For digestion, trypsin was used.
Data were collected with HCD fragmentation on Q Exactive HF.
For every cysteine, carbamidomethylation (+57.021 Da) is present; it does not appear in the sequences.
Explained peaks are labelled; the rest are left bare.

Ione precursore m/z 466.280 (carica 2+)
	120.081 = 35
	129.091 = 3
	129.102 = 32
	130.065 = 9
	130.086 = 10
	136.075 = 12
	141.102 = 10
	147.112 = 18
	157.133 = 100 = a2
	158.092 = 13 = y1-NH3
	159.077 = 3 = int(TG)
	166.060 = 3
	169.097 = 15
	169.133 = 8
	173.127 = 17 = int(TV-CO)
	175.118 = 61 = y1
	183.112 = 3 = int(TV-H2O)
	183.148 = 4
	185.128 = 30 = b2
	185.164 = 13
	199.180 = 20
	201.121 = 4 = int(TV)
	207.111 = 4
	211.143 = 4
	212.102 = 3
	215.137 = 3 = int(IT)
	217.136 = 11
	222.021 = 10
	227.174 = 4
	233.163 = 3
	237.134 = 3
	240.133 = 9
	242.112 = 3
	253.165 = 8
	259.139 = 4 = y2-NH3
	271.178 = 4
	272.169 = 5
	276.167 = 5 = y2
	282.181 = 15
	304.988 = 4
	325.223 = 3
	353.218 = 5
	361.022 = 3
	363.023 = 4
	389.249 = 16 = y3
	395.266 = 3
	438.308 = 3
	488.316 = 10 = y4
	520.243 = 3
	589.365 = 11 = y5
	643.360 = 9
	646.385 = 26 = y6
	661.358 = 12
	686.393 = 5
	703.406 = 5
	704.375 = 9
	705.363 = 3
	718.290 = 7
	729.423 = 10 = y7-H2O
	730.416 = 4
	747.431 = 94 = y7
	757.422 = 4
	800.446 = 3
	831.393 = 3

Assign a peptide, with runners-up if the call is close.
1. AITGTVLTR (very strong)

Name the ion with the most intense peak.
The peak at m/z 157.133 belongs to a2, i.e. the first 2 residues (AI), charge 1+, minus CO.